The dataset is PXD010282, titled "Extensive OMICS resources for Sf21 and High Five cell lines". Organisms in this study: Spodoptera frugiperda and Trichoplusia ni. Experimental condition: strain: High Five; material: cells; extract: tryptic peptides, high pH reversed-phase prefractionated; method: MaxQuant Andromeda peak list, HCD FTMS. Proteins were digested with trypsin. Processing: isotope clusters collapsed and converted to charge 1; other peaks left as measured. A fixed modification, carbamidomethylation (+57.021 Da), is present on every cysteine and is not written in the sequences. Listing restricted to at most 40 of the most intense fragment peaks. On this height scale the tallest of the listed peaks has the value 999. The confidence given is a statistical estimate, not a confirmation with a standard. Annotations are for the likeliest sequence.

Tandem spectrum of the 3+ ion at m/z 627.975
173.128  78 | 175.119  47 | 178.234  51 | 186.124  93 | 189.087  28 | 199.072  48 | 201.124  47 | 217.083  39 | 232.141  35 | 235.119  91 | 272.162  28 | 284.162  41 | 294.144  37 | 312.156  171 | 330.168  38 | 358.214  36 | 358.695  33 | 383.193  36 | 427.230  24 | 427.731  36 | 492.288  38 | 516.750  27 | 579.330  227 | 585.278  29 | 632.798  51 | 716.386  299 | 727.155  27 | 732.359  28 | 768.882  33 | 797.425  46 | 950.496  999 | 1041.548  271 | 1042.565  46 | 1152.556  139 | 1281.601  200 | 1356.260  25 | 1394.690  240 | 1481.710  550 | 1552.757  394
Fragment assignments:
| m/z | ion |
|---|---|
| 175.119 | y1 |
| 492.288 | y4 |
| 579.330 | y5 |
| 716.386 | y6 |
| 358.695 | y6^2+ |
| 427.230 | y7^2+ |
| 950.496 | y8 |
| 1152.556 | y10 |
| 1281.601 | y11 |
| 1394.690 | y12 |
| 1481.710 | y13 |
| 1552.757 | y14 |
| 217.083 | b2 |
| 330.168 | b3 |
| 632.798 | y11-17^2+ |
| 732.359 | y13-18^2+ |
| 199.072 | b2-18 |
| 312.156 | b3-18 |
| 383.193 | b4-18 |
| 189.087 | a2 |
| 173.128 | SI-28 internal |
| 201.124 | SI internal |
| 235.119 | PH internal |
| 272.162 | SIA internal |
Match: ESIASLESDPHHSVAFR
Confidence: 0.99
Modifications: none; Formula: C81H124N24O28; Calculated monoisotopic mass: 1880.9017 Da; Intensity explained: 82%; Bonds covered: 12 of 16; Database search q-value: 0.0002; Protein: Uncharacterized protein C05D11.1-like (LOC113501061, A0A7E5WAX2); Taxon: Trichoplusia ni; Neutral mass: 1880.903 Da